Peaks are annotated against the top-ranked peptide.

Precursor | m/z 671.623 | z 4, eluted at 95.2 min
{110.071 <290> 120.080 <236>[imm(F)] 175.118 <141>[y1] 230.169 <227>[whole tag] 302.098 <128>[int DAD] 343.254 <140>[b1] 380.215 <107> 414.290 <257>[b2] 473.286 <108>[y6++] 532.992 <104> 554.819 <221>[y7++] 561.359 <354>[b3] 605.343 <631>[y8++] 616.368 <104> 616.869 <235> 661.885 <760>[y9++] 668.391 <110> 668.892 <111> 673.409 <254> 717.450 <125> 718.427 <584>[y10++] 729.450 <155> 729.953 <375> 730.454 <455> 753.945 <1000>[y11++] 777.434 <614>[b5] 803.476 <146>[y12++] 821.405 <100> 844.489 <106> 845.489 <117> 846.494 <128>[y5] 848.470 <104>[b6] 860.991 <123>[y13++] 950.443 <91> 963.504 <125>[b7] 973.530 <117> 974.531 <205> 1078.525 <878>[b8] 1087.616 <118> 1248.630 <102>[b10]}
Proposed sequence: [TMT6plex]-IAFTDADDVAILTYVK[TMT6plex]ENAR (99%)
PTMs: a TMT 6/10/11-plex tag on the N-terminus and a TMT 6/10/11-plex tag on K16
Chemical formula: C115[13C]8H197N27[15N]2O37
Calculated monoisotopic mass: 2682.4634 Da
Share of listed intensity explained: 68%
Backbone bonds with an ion: 15 of 19
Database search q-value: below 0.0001
Protein's organism: Homo sapiens
Neutral mass: 2682.463 Da
Order not fixed by the main ion series: T4-D5, K16-A19

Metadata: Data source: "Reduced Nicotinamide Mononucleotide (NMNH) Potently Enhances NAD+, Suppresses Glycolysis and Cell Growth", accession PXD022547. Source organism: Homo sapiens. Protein digestion was performed with trypsin. Run on Orbitrap Fusion Lumos, fragmented with HCD.